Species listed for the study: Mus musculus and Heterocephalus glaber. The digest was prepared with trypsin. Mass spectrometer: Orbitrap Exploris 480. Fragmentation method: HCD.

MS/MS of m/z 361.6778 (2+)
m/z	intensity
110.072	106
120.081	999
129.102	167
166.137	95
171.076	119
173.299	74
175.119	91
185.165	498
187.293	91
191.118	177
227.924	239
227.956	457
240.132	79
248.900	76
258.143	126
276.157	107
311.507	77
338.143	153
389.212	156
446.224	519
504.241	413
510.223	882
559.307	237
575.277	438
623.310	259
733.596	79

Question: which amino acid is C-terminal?
K (lysine).

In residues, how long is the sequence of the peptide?
7 residues long.

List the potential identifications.
FADGGQK (prob. 95%)

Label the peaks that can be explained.
mz,ion
120.081,immonium F
129.102,y1-H2O
191.118,a2
258.143,y2-NH3
389.212,y4
504.241,y5
575.277,y6

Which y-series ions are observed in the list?
y4, y5 and y6.